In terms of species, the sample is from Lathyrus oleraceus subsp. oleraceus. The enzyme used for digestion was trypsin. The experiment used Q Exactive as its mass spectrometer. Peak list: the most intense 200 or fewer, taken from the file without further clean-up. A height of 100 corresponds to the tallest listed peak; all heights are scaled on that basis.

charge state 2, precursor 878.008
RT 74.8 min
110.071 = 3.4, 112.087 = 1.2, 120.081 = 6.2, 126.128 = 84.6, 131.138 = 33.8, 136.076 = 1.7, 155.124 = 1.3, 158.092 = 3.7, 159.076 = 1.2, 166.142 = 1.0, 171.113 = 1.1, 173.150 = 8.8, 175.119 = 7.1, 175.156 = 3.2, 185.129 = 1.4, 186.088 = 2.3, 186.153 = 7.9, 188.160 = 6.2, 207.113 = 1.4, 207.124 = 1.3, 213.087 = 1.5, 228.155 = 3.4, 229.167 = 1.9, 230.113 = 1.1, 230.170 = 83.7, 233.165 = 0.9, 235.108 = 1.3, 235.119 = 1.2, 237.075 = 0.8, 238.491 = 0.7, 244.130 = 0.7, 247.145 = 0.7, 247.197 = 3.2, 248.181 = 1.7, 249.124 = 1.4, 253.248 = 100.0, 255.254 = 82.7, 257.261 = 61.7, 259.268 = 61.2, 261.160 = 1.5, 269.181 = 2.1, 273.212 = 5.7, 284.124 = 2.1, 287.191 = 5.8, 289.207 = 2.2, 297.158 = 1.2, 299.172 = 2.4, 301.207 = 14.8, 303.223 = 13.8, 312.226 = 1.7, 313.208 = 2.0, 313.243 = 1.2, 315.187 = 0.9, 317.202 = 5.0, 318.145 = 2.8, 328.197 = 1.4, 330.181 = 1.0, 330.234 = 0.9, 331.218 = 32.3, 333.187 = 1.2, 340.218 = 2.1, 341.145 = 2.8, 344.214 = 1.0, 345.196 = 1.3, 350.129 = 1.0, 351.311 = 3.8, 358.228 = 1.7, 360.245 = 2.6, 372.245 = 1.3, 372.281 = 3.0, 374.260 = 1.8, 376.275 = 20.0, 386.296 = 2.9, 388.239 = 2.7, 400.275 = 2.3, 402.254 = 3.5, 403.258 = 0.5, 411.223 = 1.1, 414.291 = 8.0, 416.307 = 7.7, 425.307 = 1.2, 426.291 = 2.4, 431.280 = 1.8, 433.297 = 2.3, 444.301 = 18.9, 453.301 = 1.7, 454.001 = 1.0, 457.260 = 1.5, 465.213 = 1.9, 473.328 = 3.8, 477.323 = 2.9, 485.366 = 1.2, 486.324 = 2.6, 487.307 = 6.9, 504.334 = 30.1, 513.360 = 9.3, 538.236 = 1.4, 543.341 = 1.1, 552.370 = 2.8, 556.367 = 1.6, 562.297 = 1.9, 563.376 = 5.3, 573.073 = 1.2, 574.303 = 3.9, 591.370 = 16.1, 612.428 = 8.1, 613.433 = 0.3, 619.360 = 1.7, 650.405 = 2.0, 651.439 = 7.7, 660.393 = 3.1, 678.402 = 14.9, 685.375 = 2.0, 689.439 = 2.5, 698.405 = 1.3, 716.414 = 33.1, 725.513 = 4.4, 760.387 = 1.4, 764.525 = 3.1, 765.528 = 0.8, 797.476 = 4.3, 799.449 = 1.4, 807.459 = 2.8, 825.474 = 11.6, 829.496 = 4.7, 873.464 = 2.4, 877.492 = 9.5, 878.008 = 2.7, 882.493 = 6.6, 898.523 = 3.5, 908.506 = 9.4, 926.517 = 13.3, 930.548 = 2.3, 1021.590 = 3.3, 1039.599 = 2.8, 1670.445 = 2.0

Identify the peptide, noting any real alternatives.
(+229.16)-TIFSFTLPDQK(+229.16)
Conf.: confident, 99%
Lower-ranked matches: -

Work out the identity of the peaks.
120.081	imm F
126.128	reporter ion
131.138	reporter ion
230.170	tag ion
303.223	a1
331.218	b1
341.145	internal-PDQ
376.275	y1
416.307	a2
426.291	b2-H2O
444.301	b2
457.260	y6-NH3++
486.324	y2-H2O
487.307	y2-NH3
504.334	y2
563.376	a3
591.370	b3
619.360	y3
650.405	a4
660.393	b4-H2O
678.402	b4
698.405	y4-H2O
716.414	y4
797.476	a5
807.459	b5-H2O
825.474	b5
829.496	y5
878.008	precursor++
898.523	a6
908.506	b6-H2O
926.517	b6
930.548	y6
1021.590	b7-H2O
1039.599	b7

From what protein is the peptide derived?
Uncharacterized protein (KIW84_043896, A0A9D4XIS5, Pisum sativum), residues 92 to 102.